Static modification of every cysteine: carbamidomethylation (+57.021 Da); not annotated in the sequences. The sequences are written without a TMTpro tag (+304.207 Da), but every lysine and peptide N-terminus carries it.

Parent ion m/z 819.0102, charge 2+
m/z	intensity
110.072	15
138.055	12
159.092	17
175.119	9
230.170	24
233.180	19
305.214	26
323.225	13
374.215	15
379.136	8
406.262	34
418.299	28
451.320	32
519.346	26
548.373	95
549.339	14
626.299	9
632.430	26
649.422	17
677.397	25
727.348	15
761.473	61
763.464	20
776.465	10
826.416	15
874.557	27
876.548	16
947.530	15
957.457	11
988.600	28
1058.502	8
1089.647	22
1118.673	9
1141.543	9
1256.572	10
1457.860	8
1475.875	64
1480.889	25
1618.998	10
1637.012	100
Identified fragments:
- whole tag, 305.214
- b1, 406.262
- y1, 451.320
- b2, 519.346
- y2, 548.373
- b3, 632.430
- y3, 649.422
- b4, 761.473
- y4, 763.464
- b5, 874.557
- y5, 876.548
- b6, 988.600
- b7, 1089.647
- y7, 1118.673
- parent, 1637.012
Potential peptides: {"TILEINTPK": "confident"}
Formula: C62[13C]14H131N13[15N]4O21
Theoretical neutral mass: 1636.0057 Da
Error: +0.1 ppm
Explained intensity: 57%
Cleavages seen: 8 of 8
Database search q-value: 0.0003
Source protein: Collagen alpha-1(V) chain isoform X2 (LOC103056413, A0A9F5MWH7)
Residues: 1281-1289
Organism: Python bivittatus
Observed mass: 1636.006 Da
Residues whose order the peaks leave open: none

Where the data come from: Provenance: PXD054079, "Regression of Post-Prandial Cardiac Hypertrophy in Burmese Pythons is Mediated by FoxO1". The sample comes from Python bivittatus. Proteins were digested with trypsin. The peptides were measured on Q Exactive HF-X. Note that fragments of known charge are reported as if singly charged.